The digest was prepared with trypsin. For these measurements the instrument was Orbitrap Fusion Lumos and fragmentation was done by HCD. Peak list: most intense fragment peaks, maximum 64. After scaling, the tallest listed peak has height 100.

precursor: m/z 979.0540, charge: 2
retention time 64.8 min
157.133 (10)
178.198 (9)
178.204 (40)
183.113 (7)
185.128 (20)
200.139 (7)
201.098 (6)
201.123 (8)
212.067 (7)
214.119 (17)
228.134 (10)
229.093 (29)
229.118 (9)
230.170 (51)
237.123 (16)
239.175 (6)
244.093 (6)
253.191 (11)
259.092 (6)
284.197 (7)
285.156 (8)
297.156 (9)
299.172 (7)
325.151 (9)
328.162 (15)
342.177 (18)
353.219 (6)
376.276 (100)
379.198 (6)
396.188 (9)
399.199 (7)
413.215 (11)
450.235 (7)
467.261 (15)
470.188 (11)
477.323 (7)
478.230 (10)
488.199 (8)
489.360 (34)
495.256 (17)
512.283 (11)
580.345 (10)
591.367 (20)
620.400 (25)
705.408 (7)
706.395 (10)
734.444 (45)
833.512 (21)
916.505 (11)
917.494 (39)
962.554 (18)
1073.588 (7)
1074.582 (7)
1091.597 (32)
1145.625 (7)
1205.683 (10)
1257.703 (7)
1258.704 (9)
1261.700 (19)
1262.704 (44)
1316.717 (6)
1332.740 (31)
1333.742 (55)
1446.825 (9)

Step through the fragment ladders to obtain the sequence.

The precursor sits at m/z 979.0540 with charge 2+, so the neutral mass is 1956.093 Da.

In the y series, reading runs from the C-terminus and begins at water plus a proton (19.018):
y1 376.276: +357.258 = K(+229.16)
y2 489.360: +113.084 = L/I
y3 620.400: +131.040 = M
y4 734.444: +114.044 = N
y5 833.512: +99.068 = V
y6 962.554: +129.042 = E
y7 1091.597: +129.043 = E
y9 1261.700: +170.103 = a gap that could be A + V, or G + L/I
y10 1332.740: +71.040 = A
Mass difference, last y ion to MH+: 624.36 = an open gap

From a start of one proton (1.007), the b ions read from the N-terminal end:
b2 185.128: +184.121 = a gap that could be A + L/I
b3 284.197: +99.069 = V
b5 512.283: +228.086 = a gap that could be M + P, or N + N

From b 512.283, y 1332.740 and the neutral mass: 113.08 = L/I

Together the steps give (184.121 Da)V(228.086 Da)LA(170.103 Da)EEVNMLK(tmt), with each open stretch written as its mass. Leu and Ile weigh the same, so both are written L.

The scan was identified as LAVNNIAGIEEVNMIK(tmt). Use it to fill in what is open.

184.121 = LA (calculated 184.121)
228.086 = NN (calculated 228.086)
170.103 = GI (calculated 170.106)
Calculated mass 1956.092 Da; observed 1956.093 Da.

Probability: 99%
Annotated peaks: {"157.133": "a2", "185.128": "b2", "230.170": "intact tag", "284.197": "b3", "285.156": "int. AVN", "299.172": "int. NIA", "328.162": "int. VNN", "342.177": "int. NNI", "376.276": "y1", "399.199": "int. AVNN", "413.215": "int. NNIA", "489.360": "y2", "495.256": "b5-17", "512.283": "b5", "620.400": "y3", "734.444": "y4", "833.512": "y5", "962.554": "y6", "1073.588": "y7-18", "1074.582": "y7-18 13C", "1091.597": "y7", "1261.700": "y9", "1332.740": "y10"}